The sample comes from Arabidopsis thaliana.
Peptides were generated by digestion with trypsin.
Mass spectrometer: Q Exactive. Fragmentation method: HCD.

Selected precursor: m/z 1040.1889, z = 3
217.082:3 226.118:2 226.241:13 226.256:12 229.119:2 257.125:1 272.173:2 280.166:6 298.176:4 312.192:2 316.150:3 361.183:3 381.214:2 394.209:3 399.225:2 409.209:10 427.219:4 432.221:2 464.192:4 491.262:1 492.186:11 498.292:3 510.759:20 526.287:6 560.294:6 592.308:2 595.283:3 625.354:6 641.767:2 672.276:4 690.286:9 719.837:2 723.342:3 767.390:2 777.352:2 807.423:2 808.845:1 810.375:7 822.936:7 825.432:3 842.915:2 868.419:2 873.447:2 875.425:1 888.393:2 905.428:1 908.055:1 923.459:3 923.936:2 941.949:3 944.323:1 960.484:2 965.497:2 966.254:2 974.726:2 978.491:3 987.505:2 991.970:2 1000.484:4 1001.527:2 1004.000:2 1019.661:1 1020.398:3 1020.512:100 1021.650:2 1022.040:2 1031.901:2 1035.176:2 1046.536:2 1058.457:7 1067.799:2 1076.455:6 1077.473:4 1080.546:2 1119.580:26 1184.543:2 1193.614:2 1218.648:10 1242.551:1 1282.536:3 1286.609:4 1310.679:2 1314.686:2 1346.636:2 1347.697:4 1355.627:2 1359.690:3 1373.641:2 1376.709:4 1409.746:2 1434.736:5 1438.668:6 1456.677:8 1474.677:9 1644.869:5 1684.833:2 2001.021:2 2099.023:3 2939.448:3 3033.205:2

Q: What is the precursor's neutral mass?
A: M = (m/z − 1.00728) × 3 = 3117.545 Da.

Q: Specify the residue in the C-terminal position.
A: R, that is, arginine.

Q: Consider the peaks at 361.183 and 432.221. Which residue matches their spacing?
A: That is a gap of 71.038, so it matches alanine (A) (residue mass 71.037).

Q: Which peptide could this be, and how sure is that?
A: NS(ph)PLPTPTSTPLSTPLSEVVPLSQYAADR (confidence 99%)

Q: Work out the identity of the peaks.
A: 217.082 [int(SE)], 229.119 [int(EV)], 280.166 [int(PLS-H2O)], 298.176 [int(PLS)], 312.192 [int(LPT)], 316.150 [int(SEV)], 361.183 [y(3)+], 394.209 [b(4)-H3PO4+], 399.225 [int(STPL)], 427.219 [int(PLSE)], 432.221 [y(4)+], 464.192 [a(4)+], 491.262 [b(5)-H3PO4+], 492.186 [b(4)+], 510.759 [y(9)++], 526.287 [int(PLSEV)], 560.294 [y(10)++], 592.308 [b(6)-H3PO4+], 595.283 [y(5)+], 625.354 [int(PLSEVV)], 672.276 [b(6)-H2O+], 690.286 [b(6)+], 723.342 [y(6)+], 810.375 [y(7)+], 822.936 [y(15)++], 873.447 [y(16)++], 888.393 [b(8)+], 923.459 [y(8)+], 978.491 [b(10)-H3PO4+], 1020.512 [y(9)+], 1022.040 [y(19)++], 1058.457 [b(10)-H2O+], 1076.455 [b(10)+], 1119.580 [y(10)+], 1218.648 [y(11)+], 1286.609 [b(12)+], 1347.697 [y(12)+], 1355.627 [b(13)-H2O+], 1373.641 [b(13)+], 1376.709 [b(14)-H3PO4+], 1434.736 [y(13)+], 1456.677 [b(14)-H2O+], 1474.677 [b(14)+], 1644.869 [y(15)+], 1684.833 [b(16)+], 2099.023 [b(20)+]

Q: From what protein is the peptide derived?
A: RING-H2 finger protein ATL67 (ATL67, O82353), residues 181 to 209.

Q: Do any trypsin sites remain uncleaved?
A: Missed cleavages: none.

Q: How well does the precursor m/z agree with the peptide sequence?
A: The expected m/z is 1040.1830, making the error +5.7 ppm.